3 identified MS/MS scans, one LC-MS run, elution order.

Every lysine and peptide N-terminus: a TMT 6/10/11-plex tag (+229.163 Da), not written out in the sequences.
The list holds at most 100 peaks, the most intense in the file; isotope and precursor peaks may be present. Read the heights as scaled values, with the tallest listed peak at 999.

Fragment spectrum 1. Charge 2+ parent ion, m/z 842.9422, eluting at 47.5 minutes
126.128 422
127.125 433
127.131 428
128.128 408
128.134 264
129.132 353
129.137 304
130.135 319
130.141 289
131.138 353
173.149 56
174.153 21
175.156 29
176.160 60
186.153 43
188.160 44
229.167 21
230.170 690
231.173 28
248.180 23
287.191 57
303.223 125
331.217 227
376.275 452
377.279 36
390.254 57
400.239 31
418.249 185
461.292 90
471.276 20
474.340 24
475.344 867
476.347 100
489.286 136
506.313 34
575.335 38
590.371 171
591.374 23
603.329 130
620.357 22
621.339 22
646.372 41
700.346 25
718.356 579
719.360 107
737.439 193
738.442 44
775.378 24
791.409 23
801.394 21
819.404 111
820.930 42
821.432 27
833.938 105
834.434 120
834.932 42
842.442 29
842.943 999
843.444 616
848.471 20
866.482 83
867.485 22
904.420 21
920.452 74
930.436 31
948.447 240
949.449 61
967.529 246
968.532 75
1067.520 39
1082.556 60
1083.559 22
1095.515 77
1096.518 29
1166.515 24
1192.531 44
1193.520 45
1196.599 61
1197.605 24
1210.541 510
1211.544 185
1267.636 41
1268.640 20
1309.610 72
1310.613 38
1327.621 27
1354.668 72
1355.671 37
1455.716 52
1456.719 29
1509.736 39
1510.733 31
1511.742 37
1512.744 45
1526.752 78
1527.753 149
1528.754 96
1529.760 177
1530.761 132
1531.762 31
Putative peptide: TSANDTEFDVK (99%)
Explained peaks: 376.275 = y1, 475.344 = y2, 590.371 = y3, 737.439 = y4, 866.482 = y5, 967.529 = y6, 1082.556 = y7, 1196.599 = y8, 1267.636 = y9, 1354.668 = y10, 331.217 = b1, 418.249 = b2, 489.286 = b3, 603.329 = b4, 718.356 = b5, 819.404 = b6, 948.447 = b7, 1095.515 = b8, 1210.541 = b9, 1309.610 = b10, 848.471 = y5-H2O, 400.239 = b2-H2O, 471.276 = b3-H2O, 700.346 = b5-H2O, 801.394 = b6-H2O, 930.436 = b7-H2O, 1192.531 = b9-H2O, 1193.520 = b9-NH3, 303.223 = a1, 390.254 = a2, 461.292 = a3, 575.335 = a4, 791.409 = a6, 920.452 = a7, 1067.520 = a8, 833.938 = p-H2O²⁺, 834.434 = p-NH3²⁺, 842.943 = p²⁺, 230.170 = whole tag, 126.128 = tag reporter, 127.125 = tag reporter, 127.131 = tag reporter, 128.128 = tag reporter, 128.134 = tag reporter, 129.132 = tag reporter, 129.137 = tag reporter, 130.135 = tag reporter, 130.141 = tag reporter, 131.138 = tag reporter, 231.173 = whole tag 13C, 377.279 = y1 13C, 476.347 = y2 13C, 591.374 = y3 13C, 719.360 = b5 13C, 738.442 = y4 13C, 834.932 = p-NH3²⁺ 13C, 843.444 = p²⁺ 13C, 867.485 = y5 13C, 949.449 = b7 13C, 968.532 = y6 13C, 1083.559 = y7 13C, 1096.518 = b8 13C, 1197.605 = y8 13C, 1211.544 = b9 13C, 1268.640 = y9 13C, 1310.613 = b10 13C, 1355.671 = y10 13C

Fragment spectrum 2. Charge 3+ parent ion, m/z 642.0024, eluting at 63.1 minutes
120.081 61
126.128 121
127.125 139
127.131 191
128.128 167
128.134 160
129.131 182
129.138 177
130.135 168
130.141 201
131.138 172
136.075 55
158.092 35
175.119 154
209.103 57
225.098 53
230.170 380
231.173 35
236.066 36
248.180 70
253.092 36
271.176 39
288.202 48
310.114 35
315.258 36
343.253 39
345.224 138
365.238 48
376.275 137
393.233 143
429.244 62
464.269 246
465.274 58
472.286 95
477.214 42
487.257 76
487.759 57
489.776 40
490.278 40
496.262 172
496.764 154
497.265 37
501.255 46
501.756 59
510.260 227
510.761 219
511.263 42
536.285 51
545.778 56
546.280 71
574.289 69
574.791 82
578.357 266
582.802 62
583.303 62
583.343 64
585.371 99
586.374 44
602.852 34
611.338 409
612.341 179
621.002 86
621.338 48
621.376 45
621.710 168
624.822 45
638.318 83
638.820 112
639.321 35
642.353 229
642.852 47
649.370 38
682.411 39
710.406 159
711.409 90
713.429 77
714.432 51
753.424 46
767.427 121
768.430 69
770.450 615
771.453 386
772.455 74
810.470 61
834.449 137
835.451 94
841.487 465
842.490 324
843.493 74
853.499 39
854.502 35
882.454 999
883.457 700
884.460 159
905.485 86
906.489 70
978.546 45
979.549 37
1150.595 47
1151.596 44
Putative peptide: YAFVGDHAGQITM(ox)LR (99%)
Explained peaks: 175.119 = y1, 288.202 = y2, 536.285 = y4, 649.370 = y5, 834.449 = y7, 905.485 = y8, 511.263 = y14³⁺, 393.233 = b1, 464.269 = b2, 611.338 = b3, 710.406 = b4, 767.427 = b5, 882.454 = b6, 510.260 = b7²⁺, 545.778 = b8²⁺, 574.289 = b9²⁺, 638.318 = b10²⁺, 158.092 = y1-NH3, 271.176 = y2-NH3, 472.286 = y4-CH4SO, 585.371 = y5-CH4SO, 713.429 = y6-CH4SO, 770.450 = y7-CH4SO, 841.487 = y8-CH4SO, 978.546 = y9-CH4SO, 1150.595 = y11-CH4SO, 501.255 = b7-H2O²⁺, 365.238 = a1, 583.343 = a3, 682.411 = a4, 209.103 = HA internal, 225.098 = DH-CO internal, 253.092 = DH internal, 310.114 = GDH internal, 120.081 = Imm-F, 136.075 = Imm-Y, 230.170 = whole tag, 126.128 = tag reporter, 127.125 = tag reporter, 127.131 = tag reporter, 128.128 = tag reporter, 128.134 = tag reporter, 129.131 = tag reporter, 129.138 = tag reporter, 130.135 = tag reporter, 130.141 = tag reporter, 131.138 = tag reporter, 231.173 = whole tag 13C, 465.274 = b2 13C, 510.761 = b7²⁺ 13C, 546.280 = b8²⁺ 13C, 574.791 = b9²⁺ 13C, 586.374 = y5-CH4SO 13C, 612.341 = b3 13C, 638.820 = b10²⁺ 13C, 639.321 = b10²⁺ 13C2, 711.409 = b4 13C, 714.432 = y6-CH4SO 13C, 768.430 = b5 13C, 771.453 = y7-CH4SO 13C, 772.455 = y7-CH4SO 13C2, 835.451 = y7 13C, 842.490 = y8-CH4SO 13C, 843.493 = y8-CH4SO 13C2, 883.457 = b6 13C, 884.460 = b6 13C2, 906.489 = y8 13C, 979.549 = y9-CH4SO 13C, 1151.596 = y11-CH4SO 13C

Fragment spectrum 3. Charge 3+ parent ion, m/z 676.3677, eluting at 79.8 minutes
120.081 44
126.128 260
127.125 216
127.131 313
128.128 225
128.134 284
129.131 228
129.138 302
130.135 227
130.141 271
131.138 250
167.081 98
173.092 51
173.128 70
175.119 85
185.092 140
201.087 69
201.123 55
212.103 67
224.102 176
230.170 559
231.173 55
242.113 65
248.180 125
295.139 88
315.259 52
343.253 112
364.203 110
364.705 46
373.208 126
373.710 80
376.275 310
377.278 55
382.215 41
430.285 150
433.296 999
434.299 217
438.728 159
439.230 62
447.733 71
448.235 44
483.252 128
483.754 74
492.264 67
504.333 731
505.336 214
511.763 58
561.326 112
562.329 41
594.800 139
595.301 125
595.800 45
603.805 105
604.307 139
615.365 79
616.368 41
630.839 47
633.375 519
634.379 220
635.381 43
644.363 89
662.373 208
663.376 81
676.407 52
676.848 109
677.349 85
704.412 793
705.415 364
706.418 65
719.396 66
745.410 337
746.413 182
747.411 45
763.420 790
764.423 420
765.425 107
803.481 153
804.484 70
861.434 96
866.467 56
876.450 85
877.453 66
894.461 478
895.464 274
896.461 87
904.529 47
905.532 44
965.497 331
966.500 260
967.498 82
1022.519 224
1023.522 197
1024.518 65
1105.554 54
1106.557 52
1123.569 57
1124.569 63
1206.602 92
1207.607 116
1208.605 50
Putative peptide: ISMTTMAGTTVAEAGK (99%)
Explained peaks: 376.275 = y1, 433.296 = y2, 504.333 = y3, 633.375 = y4, 704.412 = y5, 803.481 = y6, 904.529 = y7, 343.253 = b1, 430.285 = b2, 561.326 = b3, 662.373 = b4, 763.420 = b5, 894.461 = b6, 965.497 = b7, 1022.519 = b8, 1123.569 = b9, 615.365 = y4-H2O, 644.363 = b4-H2O, 745.410 = b5-H2O, 876.450 = b6-H2O, 1105.554 = b9-H2O, 1206.602 = b10-H2O, 315.259 = a1, 634.379 = a4, 866.467 = a6, 173.092 = AE-CO internal, 173.128 = TV-CO internal, 201.087 = AE internal, 201.123 = TV internal, 373.208 = TTVA internal, 230.170 = whole tag, 126.128 = tag reporter, 127.125 = tag reporter, 127.131 = tag reporter, 128.128 = tag reporter, 128.134 = tag reporter, 129.131 = tag reporter, 129.138 = tag reporter, 130.135 = tag reporter, 130.141 = tag reporter, 131.138 = tag reporter, 231.173 = whole tag 13C, 377.278 = y1 13C, 434.299 = y2 13C, 505.336 = y3 13C, 562.329 = b3 13C, 616.368 = y4-H2O 13C, 635.381 = a4 13C, 663.376 = b4 13C, 705.415 = y5 13C, 706.418 = y5 13C2, 746.413 = b5-H2O 13C, 747.411 = b5-H2O 13C2, 764.423 = b5 13C, 765.425 = b5 13C2, 804.484 = y6 13C, 877.453 = b6-H2O 13C, 895.464 = b6 13C, 896.461 = b6 13C2, 905.532 = y7 13C, 966.500 = b7 13C, 967.498 = b7 13C2, 1023.522 = b8 13C, 1024.518 = b8 13C2, 1106.557 = b9-H2O 13C, 1124.569 = b9 13C, 1207.607 = b10-H2O 13C, 1208.605 = b10-H2O 13C2

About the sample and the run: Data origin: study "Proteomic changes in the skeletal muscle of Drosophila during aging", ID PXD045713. The biological material was derived from Drosophila melanogaster. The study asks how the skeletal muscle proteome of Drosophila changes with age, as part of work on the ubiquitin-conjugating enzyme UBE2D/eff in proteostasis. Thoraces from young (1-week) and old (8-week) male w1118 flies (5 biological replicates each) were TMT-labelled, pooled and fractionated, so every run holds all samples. Sample conditions: run type: fraction series; strain: w1118; material: thorax (skeletal muscle), male; mixed conditions: age 1 week and 8 weeks; fraction: 2. Protease for the digest: trypsin. Acquisition details: instrument Orbitrap Fusion, fragmentation HCD.